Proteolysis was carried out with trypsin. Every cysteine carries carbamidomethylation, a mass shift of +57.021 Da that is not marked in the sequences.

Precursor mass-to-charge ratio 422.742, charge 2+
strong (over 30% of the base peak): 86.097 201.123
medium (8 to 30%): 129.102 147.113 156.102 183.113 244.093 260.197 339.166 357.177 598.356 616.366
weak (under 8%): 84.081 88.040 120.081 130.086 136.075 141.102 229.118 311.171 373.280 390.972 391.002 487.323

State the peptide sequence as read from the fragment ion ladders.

Neutral precursor mass: 843.469 Da, from m/z 422.742 at charge 2+.

From the C-terminus, the y series, with water plus one proton (19.018) as its origin:
y1 147.113: +128.095 = K
y2 260.197: +113.084 = L/I
y3 373.280: +113.083 = L/I
y4 487.323: +114.043 = N
y5 616.366: +129.043 = E
Last y -> MH+ (whole peptide): 228.11 = perhaps D + L/I, or E + V, or M + P (order unknown)

Combined: <gap 228.11>ENLLK. These steps give only the mass of each gap. Any L could be I.

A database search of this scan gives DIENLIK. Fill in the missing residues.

DI accounts for the 228.11 gap (calc. 228.111).
Calculated mass 843.470 Da; observed 843.469 Da.

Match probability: 0.99
Annotation: {"y1": 147.113, "y2": 260.197, "y3": 373.280, "y4": 487.323, "y5": 616.366, "b2": 229.118, "y1-H2O": 129.102, "y1-NH3": 130.086, "y5-H2O": 598.356, "a1": 88.040, "a2": 201.123, "internal EN": 244.093, "internal IEN-H2O": 339.166, "internal IEN": 357.177, "imm K-NH3": 84.081, "imm L/I": 86.097}